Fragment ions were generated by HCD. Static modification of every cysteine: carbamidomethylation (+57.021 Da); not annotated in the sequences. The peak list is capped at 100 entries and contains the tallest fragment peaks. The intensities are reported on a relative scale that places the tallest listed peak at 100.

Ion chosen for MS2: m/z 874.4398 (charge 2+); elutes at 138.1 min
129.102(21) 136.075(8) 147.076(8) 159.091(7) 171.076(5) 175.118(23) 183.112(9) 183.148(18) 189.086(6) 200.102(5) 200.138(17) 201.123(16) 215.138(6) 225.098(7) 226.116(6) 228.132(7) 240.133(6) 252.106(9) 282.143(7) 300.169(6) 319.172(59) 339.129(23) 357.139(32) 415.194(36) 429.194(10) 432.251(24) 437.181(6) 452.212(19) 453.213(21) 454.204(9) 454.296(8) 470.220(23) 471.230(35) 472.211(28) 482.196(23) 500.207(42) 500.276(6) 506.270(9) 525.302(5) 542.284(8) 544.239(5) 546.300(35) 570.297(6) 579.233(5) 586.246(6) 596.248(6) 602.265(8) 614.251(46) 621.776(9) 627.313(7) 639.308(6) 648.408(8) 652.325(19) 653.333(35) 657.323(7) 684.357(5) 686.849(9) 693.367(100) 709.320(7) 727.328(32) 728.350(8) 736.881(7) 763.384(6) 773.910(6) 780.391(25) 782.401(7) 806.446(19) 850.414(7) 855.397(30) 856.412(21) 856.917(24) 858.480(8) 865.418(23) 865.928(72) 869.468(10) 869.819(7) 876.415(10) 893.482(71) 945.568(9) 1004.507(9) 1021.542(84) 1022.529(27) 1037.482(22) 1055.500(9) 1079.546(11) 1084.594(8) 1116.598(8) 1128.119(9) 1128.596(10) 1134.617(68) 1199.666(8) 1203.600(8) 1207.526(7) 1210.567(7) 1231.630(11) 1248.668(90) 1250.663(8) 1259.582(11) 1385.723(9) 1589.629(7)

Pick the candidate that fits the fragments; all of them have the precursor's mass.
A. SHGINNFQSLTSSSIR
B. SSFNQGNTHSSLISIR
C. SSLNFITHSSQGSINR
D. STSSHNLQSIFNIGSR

D; STSSHNLQSIFNIGSR. Per candidate, the matched b and y ions number 2 for A, 1 for B, 4 for C and 19 for D.

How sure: 99%
Explained peaks: b2-H2O 171.076, y1 175.118, internal-SI-H2O 183.112, b2 189.086, internal-NL-CO 200.138, internal-SI 201.123, internal-SH 225.098, internal-NL 228.132, internal-HN 252.106, y3 319.172, y4 432.251, a5 472.211, b5-H2O 482.196, b5 500.207, y5 546.300, b6-H2O 596.248, b6 614.251, y12-H2O++ 684.357, y6 693.367, b7-H2O 709.320, b7 727.328, y13++ 736.881, y14++ 780.391, y7 806.446, b8 855.397, precursor-H2O++ 865.418, precursor-NH3++ 865.928, y8 893.482, y9-NH3 1004.507, y9 1021.542, b10-H2O 1037.482, b10 1055.500, y10-H2O 1116.598, y10 1134.617, y11-NH3 1231.630, y11 1248.668, y12 1385.723